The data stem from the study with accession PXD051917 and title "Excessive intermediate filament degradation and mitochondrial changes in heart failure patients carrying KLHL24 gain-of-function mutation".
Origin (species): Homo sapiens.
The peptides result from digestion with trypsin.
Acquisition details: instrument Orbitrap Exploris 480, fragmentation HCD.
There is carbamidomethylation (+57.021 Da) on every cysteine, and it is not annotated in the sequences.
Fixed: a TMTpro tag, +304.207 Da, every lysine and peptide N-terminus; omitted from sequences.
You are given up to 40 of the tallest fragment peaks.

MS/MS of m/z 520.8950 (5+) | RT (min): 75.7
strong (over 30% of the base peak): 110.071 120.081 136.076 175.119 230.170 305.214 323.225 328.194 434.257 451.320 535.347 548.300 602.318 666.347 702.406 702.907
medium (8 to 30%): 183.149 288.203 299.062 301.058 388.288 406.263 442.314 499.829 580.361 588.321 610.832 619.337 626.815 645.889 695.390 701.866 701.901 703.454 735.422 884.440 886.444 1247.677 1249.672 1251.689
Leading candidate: ENAIDRAEQAEADKK [weak, 50%] or ENALDRAEQAEADKK [weak, 50%]
I/L variants: identical fragment masses.
Measured neutral mass: 2599.439 Da
Interpreted peaks, taking the likeliest candidate: intact tag at 305.214, a1 at 406.263, b1 at 434.257, y2^2 at 442.314, y1 at 451.320, y3^2 at 499.829, y4^2 at 535.347, b2 at 548.300, b8^2 at 602.318, b3 at 619.337, b9^2 at 666.347, b10^2 at 701.866